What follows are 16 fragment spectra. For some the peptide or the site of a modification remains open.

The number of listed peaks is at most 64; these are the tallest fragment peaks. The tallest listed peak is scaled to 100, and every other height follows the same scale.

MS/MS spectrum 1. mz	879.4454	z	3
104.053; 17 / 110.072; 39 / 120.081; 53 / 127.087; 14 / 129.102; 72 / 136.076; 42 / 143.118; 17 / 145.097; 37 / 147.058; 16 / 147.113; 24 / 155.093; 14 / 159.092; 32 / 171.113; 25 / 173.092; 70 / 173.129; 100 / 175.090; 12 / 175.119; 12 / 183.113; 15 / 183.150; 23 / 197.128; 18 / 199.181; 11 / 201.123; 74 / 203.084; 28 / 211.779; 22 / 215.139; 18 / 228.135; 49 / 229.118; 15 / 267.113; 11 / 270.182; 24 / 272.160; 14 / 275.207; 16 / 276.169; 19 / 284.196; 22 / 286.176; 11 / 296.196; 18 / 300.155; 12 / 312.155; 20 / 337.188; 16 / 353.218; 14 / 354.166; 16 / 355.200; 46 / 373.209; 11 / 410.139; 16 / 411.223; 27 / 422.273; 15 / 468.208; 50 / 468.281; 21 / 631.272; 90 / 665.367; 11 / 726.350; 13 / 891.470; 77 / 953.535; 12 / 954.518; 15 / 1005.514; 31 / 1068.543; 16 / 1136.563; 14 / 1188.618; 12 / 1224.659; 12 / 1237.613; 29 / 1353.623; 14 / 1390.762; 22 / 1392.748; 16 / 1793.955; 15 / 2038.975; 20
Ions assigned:
  147.113 y1 +K
  665.367 y5
  891.470 y7 +PE
  1005.514 y8 +N
  1136.563 y9 +M
  1237.613 y10 +T
  173.092 b2 +TA
  286.176 b3 +I
  373.209 b4 +S
  129.102 y1-H2O
  355.200 b4-H2O
  468.281 b5-H2O
  145.097 a2
  272.160 AIS internal
  284.196 LLG internal
  104.053 imm. M
  136.076 imm. Y
Proposed sequence: TAISLLGLLDSEADTMNPEANYR[Methyl]K
Confidence: 30%
Runners-up: TAISLLGLLDSEADTMNPE[Methyl]ANYRK, probability 5%

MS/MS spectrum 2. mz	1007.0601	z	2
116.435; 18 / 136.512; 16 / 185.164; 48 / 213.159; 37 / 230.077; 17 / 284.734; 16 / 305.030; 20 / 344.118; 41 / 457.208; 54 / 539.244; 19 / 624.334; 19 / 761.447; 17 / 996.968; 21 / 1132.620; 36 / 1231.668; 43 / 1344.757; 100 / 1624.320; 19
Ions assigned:
  761.447 y7
  1132.620 y10 +LE[Methyl]D
  1231.668 y11 +V
  1344.757 y12 +I
  213.159 b2 +VI
  539.244 b5-NH3
  185.164 a2
  230.077 DN internal
  344.118 DNN internal
Proposed sequence: VIDNNIIVLE[Methyl]DLTLDTAK
Confidence: 25%
Runners-up: VIDNNIIVLED[Methyl]LTLDTAK, probability 10%

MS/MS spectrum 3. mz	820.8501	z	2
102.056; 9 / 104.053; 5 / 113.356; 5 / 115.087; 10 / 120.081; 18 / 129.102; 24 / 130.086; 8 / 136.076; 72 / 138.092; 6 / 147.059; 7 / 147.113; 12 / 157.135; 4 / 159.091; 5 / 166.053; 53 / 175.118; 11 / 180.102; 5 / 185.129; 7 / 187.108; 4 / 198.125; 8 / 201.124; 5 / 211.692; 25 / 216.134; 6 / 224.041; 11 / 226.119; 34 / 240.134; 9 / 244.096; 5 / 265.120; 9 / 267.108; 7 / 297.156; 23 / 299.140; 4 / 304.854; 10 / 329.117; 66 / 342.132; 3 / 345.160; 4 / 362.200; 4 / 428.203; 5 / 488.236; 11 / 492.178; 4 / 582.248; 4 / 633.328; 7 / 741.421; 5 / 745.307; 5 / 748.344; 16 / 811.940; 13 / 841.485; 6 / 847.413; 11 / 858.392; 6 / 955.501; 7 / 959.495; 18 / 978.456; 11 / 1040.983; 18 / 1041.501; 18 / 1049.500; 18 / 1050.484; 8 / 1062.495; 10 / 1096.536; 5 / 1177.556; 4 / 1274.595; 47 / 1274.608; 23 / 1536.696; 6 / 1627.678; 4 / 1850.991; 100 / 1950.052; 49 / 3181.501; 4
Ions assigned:
  166.053 y1 +M[Oxidation]
  329.117 y2 +Y
  492.178 y3 +Y
  267.108 b2 +EH
  582.248 b5 +TVD
  745.307 b6 +Y
  858.392 b7 +I
  1062.495 b9 +GF
  265.120 y2-CH4SO
  102.056 a1
  104.053 imm. M
  120.081 imm. F
  136.076 imm. Y
Proposed sequence: EHTVDYIGFSYYM[Oxidation]
Confidence: 98%
Molecular formula: C76H101N15O24S
Error: -0.5 ppm
From protein: Aryl-phospho-beta-D-glucosidase BglH (bglH, P40740)
Organism: Bacillus subtilis
Specificity: one end was not made by the enzyme

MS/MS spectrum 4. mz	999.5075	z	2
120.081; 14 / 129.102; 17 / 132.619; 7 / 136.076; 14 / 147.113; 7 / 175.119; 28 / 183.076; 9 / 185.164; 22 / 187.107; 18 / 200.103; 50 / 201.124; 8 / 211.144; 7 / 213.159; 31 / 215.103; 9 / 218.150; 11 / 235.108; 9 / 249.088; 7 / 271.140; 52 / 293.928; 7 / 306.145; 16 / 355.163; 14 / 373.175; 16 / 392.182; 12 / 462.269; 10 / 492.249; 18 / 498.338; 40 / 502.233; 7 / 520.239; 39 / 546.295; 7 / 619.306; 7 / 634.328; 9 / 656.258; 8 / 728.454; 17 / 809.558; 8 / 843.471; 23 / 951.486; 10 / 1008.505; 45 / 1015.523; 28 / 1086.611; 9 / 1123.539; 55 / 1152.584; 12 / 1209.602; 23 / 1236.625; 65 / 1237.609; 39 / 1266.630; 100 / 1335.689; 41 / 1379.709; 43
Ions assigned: nothing assigned
Proposed sequence: no confident match

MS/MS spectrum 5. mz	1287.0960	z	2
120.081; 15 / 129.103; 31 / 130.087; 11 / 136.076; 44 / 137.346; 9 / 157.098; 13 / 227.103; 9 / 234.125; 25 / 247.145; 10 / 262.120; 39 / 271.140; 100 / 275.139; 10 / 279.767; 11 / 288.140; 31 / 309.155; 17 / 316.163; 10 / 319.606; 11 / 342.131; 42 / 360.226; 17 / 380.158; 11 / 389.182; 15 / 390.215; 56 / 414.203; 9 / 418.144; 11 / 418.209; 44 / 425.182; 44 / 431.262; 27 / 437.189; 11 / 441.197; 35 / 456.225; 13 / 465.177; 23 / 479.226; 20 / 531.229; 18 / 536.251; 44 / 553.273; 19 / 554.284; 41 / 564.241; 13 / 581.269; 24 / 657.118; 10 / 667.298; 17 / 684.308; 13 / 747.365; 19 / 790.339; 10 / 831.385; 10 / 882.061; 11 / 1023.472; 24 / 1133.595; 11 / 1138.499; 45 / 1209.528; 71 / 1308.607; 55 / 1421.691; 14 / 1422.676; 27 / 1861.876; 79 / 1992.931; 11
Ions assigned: nothing assigned
Proposed sequence: unassigned

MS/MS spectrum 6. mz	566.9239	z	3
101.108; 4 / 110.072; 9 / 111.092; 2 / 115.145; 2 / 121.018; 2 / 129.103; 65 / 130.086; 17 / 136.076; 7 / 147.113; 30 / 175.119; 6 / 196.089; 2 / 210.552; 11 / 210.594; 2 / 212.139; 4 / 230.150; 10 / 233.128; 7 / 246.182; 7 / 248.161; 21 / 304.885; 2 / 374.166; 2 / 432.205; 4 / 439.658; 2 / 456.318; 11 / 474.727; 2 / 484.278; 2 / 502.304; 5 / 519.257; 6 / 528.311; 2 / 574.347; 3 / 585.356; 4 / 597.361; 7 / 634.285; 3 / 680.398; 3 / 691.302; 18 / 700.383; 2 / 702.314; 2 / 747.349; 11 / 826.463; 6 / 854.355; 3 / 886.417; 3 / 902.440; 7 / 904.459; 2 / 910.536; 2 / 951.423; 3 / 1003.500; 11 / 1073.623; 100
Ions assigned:
  175.119 y1 +R
  519.257 y5
  634.285 y6 +D
  691.302 y7 +G
  854.355 y8 +Y
  951.423 y9 +P
  747.349 b7
  101.108 a1
  136.076 imm. Y
Proposed sequence: KMSQASNPYGDGEASR with an M+1 precursor
Confidence: 90%
Molecular formula: C68H108N22O27S
From protein: UDP-N-acetylglucosamine 2-epimerase (mnaA, P39131)
Organism: Bacillus subtilis

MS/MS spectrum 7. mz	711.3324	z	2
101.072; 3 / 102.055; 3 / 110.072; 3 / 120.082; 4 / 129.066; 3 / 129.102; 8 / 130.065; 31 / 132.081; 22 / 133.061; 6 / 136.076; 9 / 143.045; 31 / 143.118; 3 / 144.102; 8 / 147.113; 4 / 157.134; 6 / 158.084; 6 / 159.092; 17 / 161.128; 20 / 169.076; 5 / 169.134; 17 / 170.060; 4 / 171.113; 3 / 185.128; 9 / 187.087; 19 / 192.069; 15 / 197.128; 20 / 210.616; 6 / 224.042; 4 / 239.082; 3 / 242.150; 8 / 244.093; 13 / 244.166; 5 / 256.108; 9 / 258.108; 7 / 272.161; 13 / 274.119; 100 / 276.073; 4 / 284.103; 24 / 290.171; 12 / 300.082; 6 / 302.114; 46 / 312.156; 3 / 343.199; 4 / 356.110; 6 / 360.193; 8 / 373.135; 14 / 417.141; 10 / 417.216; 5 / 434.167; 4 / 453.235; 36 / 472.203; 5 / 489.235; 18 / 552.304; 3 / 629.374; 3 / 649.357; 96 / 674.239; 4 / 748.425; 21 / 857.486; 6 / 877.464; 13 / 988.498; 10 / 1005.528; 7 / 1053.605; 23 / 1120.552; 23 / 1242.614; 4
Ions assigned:
  147.113 y1 +K
  290.171 y2 +E[Methyl]
  453.235 y3 +Y
  552.304 y4 +V
  649.357 y5 +P
  748.425 y6 +V
  877.464 y7 +E
  1005.528 y8 +Q
  1120.552 y9 +D
  302.114 b2 +DW
  417.141 b3 +D
  674.239 b5 +QE
  129.102 y1-H2O
  272.161 y2-H2O
  988.498 y8-NH3
  284.103 b2-H2O
  274.119 a2
  169.134 VP-CO internal
  197.128 VP internal
  244.093 DQ internal
  258.108 QE internal
  360.193 PVY internal
  373.135 DQE internal
  472.203 DQEV internal
  101.072 imm. Q
  102.055 imm. E
  136.076 imm. Y
  159.092 imm. W
Proposed sequence: DWDQEVPVYE[Methyl]K
Confidence: 80%
Runners-up: DWDQEVPVYEK[Methyl], probability 10%
From protein: Transketolase (tkt, P45694)
Organism: Bacillus subtilis

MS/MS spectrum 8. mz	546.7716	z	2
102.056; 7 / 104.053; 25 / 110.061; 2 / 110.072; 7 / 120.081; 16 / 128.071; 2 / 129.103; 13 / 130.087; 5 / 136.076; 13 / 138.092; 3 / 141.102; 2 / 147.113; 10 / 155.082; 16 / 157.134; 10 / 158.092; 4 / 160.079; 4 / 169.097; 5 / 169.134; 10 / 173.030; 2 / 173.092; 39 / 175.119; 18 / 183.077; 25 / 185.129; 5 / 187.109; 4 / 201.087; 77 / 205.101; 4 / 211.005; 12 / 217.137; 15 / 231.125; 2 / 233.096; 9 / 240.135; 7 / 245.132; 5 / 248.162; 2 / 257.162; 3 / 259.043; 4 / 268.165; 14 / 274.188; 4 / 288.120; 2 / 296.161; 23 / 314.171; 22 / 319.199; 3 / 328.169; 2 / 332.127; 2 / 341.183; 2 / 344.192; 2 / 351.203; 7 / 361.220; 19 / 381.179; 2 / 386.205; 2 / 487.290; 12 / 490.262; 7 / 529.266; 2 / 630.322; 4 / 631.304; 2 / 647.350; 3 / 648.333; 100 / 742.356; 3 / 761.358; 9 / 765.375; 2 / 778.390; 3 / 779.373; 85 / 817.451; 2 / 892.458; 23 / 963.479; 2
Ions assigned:
  175.119 y1 +R
  274.188 y2 +V
  361.220 y3 +S
  490.262 y4 +Q[Deamidated]
  648.333 y6 +TG
  779.373 y7 +M
  892.458 y8 +I
  201.087 b2 +EA
  314.171 b3 +I
  158.092 y1-NH3
  257.162 y2-NH3
  344.192 y3-NH3
  630.322 y6-H2O
  631.304 y6-NH3
  761.358 y7-H2O
  183.077 b2-H2O
  296.161 b3-H2O
  102.056 a1
  173.092 a2
  157.134 AI-CO internal
  169.097 SV-H2O internal
  185.129 AI internal
  187.109 SV internal
  205.101 MT-CO internal
  217.137 IM-CO internal
  233.096 MT internal
  245.132 IM internal
  288.120 TGQ[Deamidated] internal
  104.053 imm. M
Proposed sequence: EAIMTGQ[Deamidated]SVR
Confidence: 99%
Molecular formula: C44H77N13O17S
Error: +0.5 ppm
From protein: Aspartate ammonia-lyase (ansB, P26899)
Organism: Bacillus subtilis

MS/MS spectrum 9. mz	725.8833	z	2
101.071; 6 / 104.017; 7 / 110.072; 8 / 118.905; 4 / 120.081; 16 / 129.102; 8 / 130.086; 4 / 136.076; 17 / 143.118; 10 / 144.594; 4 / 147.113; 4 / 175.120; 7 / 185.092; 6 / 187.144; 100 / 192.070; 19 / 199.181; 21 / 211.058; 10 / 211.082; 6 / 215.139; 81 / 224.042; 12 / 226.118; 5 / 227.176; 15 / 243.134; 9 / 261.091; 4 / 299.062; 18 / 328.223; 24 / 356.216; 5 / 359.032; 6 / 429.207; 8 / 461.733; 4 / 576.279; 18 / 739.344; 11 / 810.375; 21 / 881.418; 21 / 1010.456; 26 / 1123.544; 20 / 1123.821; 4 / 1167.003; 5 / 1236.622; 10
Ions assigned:
  147.113 y1 +K
  429.207 y4 +N[Ammonia-loss]GQ
  576.279 y5 +F
  739.344 y6 +Y
  810.375 y7 +A
  881.418 y8 +A
  1010.456 y9 +E
  1123.544 y10 +L
  1236.622 y11 +L
  215.139 b2 +TI
  328.223 b3 +L
  129.102 y1-H2O
  130.086 y1-NH3
  187.144 a2
  199.181 IL-CO internal
  227.176 IL internal
  243.134 LE internal
  356.216 LLE internal
  101.071 imm. Q
  120.081 imm. F
  136.076 imm. Y
Proposed sequence: TILLEAAYFN[Ammonia-loss]GQK
Confidence: 65%
Runners-up: TILLEAAYFNGQ[Ammonia-loss]K, probability 10%

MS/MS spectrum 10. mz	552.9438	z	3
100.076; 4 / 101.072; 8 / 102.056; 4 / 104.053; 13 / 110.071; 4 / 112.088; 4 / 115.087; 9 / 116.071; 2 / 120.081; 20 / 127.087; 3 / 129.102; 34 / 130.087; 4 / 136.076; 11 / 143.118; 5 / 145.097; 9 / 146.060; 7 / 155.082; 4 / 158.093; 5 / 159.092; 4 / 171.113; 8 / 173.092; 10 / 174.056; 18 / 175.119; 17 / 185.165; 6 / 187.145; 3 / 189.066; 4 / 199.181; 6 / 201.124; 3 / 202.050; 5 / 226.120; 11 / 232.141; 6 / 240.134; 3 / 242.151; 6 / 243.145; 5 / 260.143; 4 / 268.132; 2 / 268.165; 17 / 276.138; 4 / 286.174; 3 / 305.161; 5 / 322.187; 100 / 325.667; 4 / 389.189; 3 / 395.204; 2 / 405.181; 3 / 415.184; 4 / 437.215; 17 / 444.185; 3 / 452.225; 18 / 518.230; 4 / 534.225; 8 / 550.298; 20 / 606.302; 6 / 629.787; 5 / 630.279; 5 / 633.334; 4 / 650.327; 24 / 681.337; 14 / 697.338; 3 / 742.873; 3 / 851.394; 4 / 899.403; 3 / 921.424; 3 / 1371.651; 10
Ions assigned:
  175.119 y1 +R
  232.141 y2 +G
  395.204 y3 +Y
  452.225 y4 +G
  650.327 y6 +PT
  325.667 y6++
  629.787 y12++
  1371.651 y13 +L
  742.873 y14++ +I
  173.092 b2 +AT
  286.174 b3 +I
  158.093 y1-NH3
  268.132 y5-H2O++
  155.082 b2-H2O
  268.165 b3-H2O
  145.097 a2
  242.151 AVA internal
  112.088 imm. R-NH3
  136.076 imm. Y
Proposed sequence: ATILTAVAEDPTGYGR with a sodium ion in place of a proton (+21.982 Da); the site is not settled
Confidence: 90%
From protein: Bifunctional protein GlmU (glmU, A0A164YQK0)
Organism: Bacillus subtilis

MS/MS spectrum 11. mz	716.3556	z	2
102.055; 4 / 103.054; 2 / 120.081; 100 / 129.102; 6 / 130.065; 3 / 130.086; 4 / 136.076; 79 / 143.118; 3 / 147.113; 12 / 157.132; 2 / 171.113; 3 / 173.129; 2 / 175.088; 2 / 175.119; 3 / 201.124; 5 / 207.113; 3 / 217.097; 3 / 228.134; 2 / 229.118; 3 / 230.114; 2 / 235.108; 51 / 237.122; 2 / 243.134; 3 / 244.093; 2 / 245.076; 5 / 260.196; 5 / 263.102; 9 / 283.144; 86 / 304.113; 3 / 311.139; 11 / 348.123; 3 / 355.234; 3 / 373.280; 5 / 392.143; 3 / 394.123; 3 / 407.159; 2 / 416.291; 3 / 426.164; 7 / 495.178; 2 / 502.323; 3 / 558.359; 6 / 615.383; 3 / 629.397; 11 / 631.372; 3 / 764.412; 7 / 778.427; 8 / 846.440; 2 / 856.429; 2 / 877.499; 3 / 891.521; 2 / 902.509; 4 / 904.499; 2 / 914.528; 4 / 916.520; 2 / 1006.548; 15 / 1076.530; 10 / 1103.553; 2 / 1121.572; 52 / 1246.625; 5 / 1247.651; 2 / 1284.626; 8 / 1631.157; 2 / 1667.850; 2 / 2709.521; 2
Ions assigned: nothing assigned
Proposed sequence: unidentified

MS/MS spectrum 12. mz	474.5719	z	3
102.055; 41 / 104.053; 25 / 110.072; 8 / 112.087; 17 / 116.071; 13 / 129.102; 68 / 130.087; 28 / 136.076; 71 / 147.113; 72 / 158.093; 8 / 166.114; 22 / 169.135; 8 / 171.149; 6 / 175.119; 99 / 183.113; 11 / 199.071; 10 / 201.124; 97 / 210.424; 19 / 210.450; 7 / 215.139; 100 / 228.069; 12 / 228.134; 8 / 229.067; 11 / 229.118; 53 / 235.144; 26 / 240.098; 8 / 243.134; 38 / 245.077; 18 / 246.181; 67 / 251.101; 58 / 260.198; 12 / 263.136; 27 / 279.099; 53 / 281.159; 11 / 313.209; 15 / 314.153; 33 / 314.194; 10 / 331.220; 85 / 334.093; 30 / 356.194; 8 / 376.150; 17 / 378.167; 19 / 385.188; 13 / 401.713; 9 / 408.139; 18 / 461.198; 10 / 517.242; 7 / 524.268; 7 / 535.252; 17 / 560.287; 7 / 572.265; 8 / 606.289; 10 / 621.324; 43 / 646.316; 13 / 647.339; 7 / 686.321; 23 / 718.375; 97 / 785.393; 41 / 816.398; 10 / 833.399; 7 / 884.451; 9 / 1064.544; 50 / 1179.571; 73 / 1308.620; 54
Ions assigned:
  175.119 y1 +R
  331.220 y2 +R
  166.114 y2++
  560.287 y4 +ND
  401.713 y6++ +VE[Methyl]
  1064.544 y8 +YV
  1179.571 y9 +D
  1308.620 y10 +E
  243.134 b2 +IE
  158.093 y1-NH3
  313.209 y2-H2O
  314.194 y2-NH3
  686.321 y5-NH3
  785.393 y6-NH3
  524.268 y8-NH3++
  215.139 a2
  378.167 DYV internal
  408.139 EDY internal
  102.055 imm. E
  112.087 imm. R-NH3
  136.076 imm. Y
Proposed sequence: IEDYVVE[Methyl]NDRR
Confidence: 75%
Runners-up: IEDYVVEND[Methyl]RR, probability 10%
From protein: 2,3,4,5-tetrahydropyridine-2,6-dicarboxylate N-acetyltransferase (dapH, O34981)
Organism: Bacillus subtilis

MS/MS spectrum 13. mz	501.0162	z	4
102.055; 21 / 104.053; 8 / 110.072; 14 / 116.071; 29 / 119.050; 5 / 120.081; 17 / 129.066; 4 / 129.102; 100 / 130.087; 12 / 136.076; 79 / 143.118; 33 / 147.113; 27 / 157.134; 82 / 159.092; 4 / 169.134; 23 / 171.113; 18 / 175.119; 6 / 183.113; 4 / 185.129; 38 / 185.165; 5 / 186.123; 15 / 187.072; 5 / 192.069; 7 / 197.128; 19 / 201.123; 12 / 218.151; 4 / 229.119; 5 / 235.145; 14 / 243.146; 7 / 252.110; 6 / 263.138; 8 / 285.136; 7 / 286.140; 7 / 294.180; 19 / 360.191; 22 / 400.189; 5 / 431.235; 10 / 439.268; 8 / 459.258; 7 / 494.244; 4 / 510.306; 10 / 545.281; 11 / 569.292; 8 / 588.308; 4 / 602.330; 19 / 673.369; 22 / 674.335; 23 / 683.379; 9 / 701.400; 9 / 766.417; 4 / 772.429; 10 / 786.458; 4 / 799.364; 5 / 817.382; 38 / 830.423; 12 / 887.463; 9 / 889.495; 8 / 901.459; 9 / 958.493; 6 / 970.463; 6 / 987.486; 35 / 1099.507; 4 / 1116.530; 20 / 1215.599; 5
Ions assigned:
  147.113 y1 +K
  294.180 y2 +F
  431.235 y3 +H
  545.281 y4 +N
  817.382 y6 +E[Methyl]E
  987.486 y8 +GL
  494.244 y8++
  1116.530 y9 +E
  1215.599 y10 +V
  185.129 b2 +LA
  786.458 b8
  129.102 y1-H2O
  130.087 y1-NH3
  799.364 y6-H2O
  400.189 y6-H2O++
  970.463 y8-NH3
  1099.507 y9-NH3
  157.134 a2
  129.066 AG internal
  143.118 GL-CO internal
  169.134 PV-CO internal
  171.113 GL internal
  186.123 GK internal
  187.072 EG internal
  197.128 PV internal
  201.123 VE-CO internal
  229.119 VE internal
  235.145 VY-CO internal
  243.146 GGK internal
  252.110 NH internal
  263.138 VY internal
  285.136 HF internal
  286.140 VEG internal
  360.191 PVY internal
  459.258 PVYV internal
  102.055 imm. E
  110.072 imm. H
  120.081 imm. F
  136.076 imm. Y
Proposed sequence: LAGGKPVYVEGLE[Methyl]ENHFK
Confidence: 80%
Runners-up: LAGGKPVYVEGLEE[Methyl]NHFK, probability 10%
From protein: Aspartate aminotransferase (aspB, P53001)
Organism: Bacillus subtilis

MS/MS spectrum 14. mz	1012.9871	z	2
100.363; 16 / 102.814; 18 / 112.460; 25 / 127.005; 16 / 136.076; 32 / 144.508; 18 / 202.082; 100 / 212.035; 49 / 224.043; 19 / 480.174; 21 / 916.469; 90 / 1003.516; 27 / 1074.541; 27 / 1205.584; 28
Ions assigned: nothing assigned
Proposed sequence: no reliable match

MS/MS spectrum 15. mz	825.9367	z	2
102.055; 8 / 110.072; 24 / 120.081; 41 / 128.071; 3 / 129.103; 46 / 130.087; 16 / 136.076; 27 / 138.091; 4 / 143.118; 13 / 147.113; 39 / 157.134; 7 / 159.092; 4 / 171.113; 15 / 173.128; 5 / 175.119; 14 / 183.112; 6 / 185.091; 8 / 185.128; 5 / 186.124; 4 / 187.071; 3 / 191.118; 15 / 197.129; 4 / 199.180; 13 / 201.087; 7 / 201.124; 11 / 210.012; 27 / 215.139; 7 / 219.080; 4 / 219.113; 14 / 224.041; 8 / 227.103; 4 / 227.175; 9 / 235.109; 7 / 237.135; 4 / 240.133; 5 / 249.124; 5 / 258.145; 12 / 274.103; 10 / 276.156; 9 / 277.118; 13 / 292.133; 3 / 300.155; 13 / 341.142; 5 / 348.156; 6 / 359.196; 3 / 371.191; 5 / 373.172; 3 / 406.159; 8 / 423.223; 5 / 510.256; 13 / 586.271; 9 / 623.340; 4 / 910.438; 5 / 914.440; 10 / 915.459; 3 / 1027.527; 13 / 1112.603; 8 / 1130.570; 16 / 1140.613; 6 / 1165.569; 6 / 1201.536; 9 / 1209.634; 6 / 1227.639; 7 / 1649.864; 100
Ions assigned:
  147.113 y1 +K
  276.156 y2 +E
  423.223 y3 +F
  510.256 y4 +S
  623.340 y5 +L
  586.271 b5
  914.440 b8 +ITN
  1027.527 b9 +I
  1140.613 b10 +L
  1227.639 b11 +S
  129.103 y1-H2O
  130.087 y1-NH3
  258.145 y2-H2O
  1209.634 b11-H2O
  1649.864 parent
  300.155 ADI internal
  102.055 imm. E
  120.081 imm. F
  159.092 imm. W
Proposed sequence: WRGADITNILSFEK with an M+1 precursor
Confidence: 99%
Molecular formula: C75H116N20O22
From protein: ATP-dependent DNA helicase PcrA (pcrA, O34580)
Organism: Bacillus subtilis

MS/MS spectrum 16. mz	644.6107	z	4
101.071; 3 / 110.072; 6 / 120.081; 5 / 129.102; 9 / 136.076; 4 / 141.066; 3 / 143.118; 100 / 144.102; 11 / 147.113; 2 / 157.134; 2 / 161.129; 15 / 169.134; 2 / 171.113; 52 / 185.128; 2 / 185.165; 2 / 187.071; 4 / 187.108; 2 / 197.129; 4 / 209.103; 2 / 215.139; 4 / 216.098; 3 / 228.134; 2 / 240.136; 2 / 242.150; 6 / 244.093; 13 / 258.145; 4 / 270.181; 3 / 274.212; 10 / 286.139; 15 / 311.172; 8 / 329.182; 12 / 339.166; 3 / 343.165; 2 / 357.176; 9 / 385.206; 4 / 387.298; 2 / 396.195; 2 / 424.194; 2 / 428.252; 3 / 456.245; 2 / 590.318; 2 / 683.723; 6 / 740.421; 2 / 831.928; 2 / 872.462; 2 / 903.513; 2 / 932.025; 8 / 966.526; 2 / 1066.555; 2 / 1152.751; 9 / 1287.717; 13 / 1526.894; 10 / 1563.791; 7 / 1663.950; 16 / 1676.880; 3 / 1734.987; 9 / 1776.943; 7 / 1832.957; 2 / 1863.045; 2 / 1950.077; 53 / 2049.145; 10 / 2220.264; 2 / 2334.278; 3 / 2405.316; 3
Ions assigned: nothing assigned
Proposed sequence: no confident match

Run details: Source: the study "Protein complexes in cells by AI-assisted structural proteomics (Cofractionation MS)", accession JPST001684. The analysed material came from Bacillus subtilis subsp. subtilis str. 168. Proteolysis: trypsin. Instrument for these spectra: Q Exactive.